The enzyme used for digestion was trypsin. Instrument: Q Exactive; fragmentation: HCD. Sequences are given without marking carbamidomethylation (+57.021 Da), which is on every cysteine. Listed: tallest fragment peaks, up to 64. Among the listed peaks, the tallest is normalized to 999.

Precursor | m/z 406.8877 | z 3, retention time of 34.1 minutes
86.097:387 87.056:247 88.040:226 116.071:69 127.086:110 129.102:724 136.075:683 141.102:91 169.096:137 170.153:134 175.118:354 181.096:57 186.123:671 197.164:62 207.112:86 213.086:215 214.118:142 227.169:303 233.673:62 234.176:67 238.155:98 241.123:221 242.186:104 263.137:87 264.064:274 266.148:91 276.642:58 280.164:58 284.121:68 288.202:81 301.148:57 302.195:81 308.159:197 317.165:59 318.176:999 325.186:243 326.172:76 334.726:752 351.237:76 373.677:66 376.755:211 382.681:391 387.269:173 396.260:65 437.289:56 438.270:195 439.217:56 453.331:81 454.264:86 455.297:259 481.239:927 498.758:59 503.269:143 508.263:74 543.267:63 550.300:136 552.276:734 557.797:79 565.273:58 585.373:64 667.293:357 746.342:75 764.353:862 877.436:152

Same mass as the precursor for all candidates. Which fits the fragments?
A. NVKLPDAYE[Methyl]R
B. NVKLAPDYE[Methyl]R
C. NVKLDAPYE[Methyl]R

Answer: A
The b and y ion matches total 13 for A, 11 for B and 11 for C.

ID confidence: strong
Ion assignments: 86.10: immonium L/I; 87.06: a1; 88.04: immonium D; 136.08: immonium Y; 175.12: y1; 186.12: a2; 213.09: internal-PD; 214.12: b2; 241.12: y3^2+; 242.19: internal-KL; 276.64: y4^2+; 284.12: internal-PDA; 301.15: y2-NH3; 318.18: y2; 325.19: b3-NH3; 326.17: internal-LPD; 373.68: y6-H2O^2+; 382.68: y6^2+; 437.29: b4-H2O; 438.27: b4-NH3; 439.22: y7^2+; 454.26: internal-KLPD; 455.30: b4; 481.24: y3; 503.27: y8^2+; 552.28: y4; 746.34: y6-H2O; 764.35: y6; 877.44: y7